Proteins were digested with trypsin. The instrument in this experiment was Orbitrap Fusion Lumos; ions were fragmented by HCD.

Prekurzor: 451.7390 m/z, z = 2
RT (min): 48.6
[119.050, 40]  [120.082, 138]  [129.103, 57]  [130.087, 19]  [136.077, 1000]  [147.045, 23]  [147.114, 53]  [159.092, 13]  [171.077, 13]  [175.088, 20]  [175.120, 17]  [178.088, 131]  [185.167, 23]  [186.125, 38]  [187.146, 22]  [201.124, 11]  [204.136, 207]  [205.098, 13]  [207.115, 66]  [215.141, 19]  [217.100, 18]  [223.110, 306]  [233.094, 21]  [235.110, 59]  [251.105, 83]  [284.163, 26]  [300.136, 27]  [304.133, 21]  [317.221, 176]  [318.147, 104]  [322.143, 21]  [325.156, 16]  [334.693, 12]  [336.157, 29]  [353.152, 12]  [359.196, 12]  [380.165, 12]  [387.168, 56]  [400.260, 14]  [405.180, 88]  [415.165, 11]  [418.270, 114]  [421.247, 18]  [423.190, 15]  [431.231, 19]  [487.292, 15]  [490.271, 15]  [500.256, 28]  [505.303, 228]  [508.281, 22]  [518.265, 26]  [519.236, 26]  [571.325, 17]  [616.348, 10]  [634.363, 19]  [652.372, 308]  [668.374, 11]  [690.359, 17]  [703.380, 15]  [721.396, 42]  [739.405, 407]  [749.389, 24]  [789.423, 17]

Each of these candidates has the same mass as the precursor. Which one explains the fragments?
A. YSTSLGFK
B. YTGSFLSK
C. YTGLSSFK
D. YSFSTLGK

It's D: YSFSTLGK.

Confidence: 99%
Matched peaks:
  136.08 immonium Y
  739.41 y7
  652.37 y6
  223.11 a2
  505.30 y5
  204.14 y2
  317.22 y3
  120.08 immonium F
  418.27 y4
  318.15 int. FST-18
  251.11 b2
  207.12 int. SF-28
  235.11 int. SF
  129.10 y1-18
  147.11 y1
  721.40 y7-18
  186.13 y2-18
  336.16 int. FST
  187.15 int. TL-28
  233.09 b2-18
  304.13 int. SFS-18
  322.14 int. SFS
  634.36 y6-18
  130.09 y1-17
  215.14 int. TL
  217.10 int. SF-18
  423.19 int. SFST
  487.29 y5-18
  400.26 y4-18
  380.17 b3-18
  359.20 int. STLG
  201.12 y4-17(2+)